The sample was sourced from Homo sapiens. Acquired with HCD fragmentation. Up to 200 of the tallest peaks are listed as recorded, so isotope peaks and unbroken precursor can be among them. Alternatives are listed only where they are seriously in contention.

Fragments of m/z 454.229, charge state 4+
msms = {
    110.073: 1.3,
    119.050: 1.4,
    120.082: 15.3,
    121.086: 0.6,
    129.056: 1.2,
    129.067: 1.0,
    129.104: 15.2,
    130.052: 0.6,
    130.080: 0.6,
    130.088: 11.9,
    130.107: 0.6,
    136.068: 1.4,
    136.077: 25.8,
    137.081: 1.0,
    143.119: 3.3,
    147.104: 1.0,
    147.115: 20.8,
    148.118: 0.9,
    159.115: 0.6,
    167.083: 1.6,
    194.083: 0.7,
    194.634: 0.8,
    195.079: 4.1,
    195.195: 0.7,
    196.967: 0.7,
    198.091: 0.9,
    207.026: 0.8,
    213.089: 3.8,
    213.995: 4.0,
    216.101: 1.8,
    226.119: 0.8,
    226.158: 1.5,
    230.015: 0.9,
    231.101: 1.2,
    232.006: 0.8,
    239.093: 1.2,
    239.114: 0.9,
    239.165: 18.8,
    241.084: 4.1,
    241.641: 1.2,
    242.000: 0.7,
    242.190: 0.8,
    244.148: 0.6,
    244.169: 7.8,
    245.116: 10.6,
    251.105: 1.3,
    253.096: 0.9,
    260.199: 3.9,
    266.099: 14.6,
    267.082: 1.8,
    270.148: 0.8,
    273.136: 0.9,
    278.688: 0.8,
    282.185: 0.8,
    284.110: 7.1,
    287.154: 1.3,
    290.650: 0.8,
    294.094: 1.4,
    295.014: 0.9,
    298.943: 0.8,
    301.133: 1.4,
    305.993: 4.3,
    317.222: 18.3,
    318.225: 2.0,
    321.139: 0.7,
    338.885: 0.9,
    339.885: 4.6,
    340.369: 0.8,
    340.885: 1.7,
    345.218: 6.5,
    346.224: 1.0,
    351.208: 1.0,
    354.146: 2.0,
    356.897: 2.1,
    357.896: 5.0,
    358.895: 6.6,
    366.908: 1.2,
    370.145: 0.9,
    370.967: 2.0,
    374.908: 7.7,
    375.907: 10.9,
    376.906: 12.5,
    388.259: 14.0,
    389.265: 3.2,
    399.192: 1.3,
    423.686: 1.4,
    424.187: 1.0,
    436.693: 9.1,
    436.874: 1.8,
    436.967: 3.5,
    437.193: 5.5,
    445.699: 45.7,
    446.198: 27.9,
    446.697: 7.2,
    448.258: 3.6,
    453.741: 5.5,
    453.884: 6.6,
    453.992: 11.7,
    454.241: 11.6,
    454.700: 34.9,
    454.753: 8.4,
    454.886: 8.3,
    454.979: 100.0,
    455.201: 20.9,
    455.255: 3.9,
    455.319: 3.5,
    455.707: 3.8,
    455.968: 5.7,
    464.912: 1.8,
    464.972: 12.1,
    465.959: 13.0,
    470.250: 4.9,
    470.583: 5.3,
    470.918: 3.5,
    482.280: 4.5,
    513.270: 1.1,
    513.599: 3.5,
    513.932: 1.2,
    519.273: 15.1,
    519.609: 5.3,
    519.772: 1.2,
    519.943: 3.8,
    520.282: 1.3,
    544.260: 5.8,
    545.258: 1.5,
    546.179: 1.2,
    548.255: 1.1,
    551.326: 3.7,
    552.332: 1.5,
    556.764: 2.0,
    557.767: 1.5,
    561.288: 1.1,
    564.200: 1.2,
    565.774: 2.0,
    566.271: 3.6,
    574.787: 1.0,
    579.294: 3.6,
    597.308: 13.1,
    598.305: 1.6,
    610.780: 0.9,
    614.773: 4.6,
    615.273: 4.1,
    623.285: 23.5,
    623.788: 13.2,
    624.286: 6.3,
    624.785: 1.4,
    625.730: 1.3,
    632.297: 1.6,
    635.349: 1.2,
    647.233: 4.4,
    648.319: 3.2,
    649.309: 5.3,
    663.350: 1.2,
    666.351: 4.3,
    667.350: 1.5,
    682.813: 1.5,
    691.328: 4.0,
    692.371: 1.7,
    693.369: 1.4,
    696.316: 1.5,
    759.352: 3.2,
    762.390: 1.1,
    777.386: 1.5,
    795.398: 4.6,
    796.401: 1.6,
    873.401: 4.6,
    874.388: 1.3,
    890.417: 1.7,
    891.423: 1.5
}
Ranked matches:
* GSFIRSQN(deam)KEDYAGLK: 40%
* GSFIRSQ(deam)NKEDYAGLK: 35%
* GSFIRSQNKEDYAGLK at M+1: 15%
Protein: Glutathione S-transferase omega-1 (GSTO1, P78417); Taxon: Homo sapiens; Precursor neutral mass: 1812.887 Da
Annotation, taking the likeliest candidate: 120.082 imm F; 121.086 imm F isotope; 129.104 y1-H2O; 130.088 y1-NH3; 136.077 imm Y; 137.081 imm Y isotope; 147.115 y1; 148.118 y1 isotope; 159.115 y3++; 194.634 y4++; 242.190 y2-H2O; 260.199 y2; 317.222 y3; 318.225 y3 isotope; 388.259 y4; 389.265 y4 isotope; 470.583 y12+++; 470.918 y12+++ isotope; 551.326 y5; 552.332 y5 isotope; 574.787 b10++; 666.351 y6; 667.350 y6 isotope; 777.386 y7-H2O; 795.398 y7; 796.401 y7 isotope